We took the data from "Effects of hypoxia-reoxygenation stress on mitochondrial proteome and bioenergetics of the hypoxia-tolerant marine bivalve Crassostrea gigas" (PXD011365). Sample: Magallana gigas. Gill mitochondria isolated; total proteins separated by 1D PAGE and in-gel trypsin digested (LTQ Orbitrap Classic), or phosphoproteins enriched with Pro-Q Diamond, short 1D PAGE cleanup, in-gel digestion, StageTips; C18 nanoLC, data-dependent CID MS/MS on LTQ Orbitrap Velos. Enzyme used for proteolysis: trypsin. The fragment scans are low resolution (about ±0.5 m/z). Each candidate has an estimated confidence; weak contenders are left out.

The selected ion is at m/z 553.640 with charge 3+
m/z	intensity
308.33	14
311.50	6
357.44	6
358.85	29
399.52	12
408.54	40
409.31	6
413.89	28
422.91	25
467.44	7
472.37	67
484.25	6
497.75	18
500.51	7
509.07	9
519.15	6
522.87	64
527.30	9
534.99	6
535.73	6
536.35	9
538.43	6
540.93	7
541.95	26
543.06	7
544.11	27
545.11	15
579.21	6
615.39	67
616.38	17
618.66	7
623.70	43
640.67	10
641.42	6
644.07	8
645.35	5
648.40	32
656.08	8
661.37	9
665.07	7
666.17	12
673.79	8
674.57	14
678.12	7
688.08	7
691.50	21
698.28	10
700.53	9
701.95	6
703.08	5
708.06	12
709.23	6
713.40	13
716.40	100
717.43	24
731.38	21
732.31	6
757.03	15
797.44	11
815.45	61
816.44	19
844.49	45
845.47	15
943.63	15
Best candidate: KILEC(+57.02)SLVTPEELK
Confidence in the match: 0.99
Runners-up: none close
Modifications: carbamidomethylation on C5 | Chemical formula: C73H127N17O24S | Explained intensity: 62% | Neutral mass: 1657.898 Da | Residues whose order the peaks leave open: K1-E4, C5-S6, P10-K14
Fragment annotation: 716.40: y6, 472.37: b8^2+, 615.39: y5, 522.87: b9^2+, 815.45: y7, 844.49: b7, 408.54: y7^2+, 358.85: y6^2+, 413.89: b7-18^2+, 422.91: b7^2+, 717.43: y6 13C, 691.50: b12-18^2+, 731.38: b6, 816.44: y7 13C, 943.63: b8, 757.03: b13^2+ or y13-18^2+, 845.47: b7 13C, 308.33: y5^2+, 713.40: b6-18, 797.44: y7-18, 700.53: b12^2+ or y12-18^2+, 484.25: b4, 732.31: b6 13C